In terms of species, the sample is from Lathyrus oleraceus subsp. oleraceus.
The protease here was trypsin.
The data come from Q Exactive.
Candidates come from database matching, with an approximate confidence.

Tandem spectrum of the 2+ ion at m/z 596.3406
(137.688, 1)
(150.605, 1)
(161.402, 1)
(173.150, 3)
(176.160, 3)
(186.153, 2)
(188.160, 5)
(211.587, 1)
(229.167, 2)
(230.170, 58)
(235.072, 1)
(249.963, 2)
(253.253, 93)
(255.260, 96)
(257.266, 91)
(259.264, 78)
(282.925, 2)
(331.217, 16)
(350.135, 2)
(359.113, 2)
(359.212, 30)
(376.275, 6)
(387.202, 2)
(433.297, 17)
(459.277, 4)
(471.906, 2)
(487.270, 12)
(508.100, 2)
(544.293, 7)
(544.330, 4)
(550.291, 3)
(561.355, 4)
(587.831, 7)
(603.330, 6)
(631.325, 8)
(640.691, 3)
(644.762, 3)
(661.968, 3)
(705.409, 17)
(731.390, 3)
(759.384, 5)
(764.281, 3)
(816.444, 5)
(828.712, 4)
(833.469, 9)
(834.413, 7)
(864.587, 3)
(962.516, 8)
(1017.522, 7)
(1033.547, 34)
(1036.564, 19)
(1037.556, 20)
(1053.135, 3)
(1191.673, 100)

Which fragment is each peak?
376.275 (y1), 433.297 (y2), 561.355 (y3), 705.409 (y5), 833.469 (y6), 359.212 (b1), 487.270 (b2), 544.293 (b3), 631.325 (b4), 759.384 (b5), 544.330 (y3-NH3), 816.444 (y6-NH3), 331.217 (a1), 459.277 (a2), 603.330 (a4), 731.390 (a5), 587.831 (prec-NH3++), 1191.673 (prec), 230.170 (whole tag)

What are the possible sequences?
{"(+229.16)-EQGSQGK(+229.16)": "almost certain, 99%"}

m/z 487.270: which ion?
m/z 487.270 = b2; the first 2 residues (EQ), charge 1+.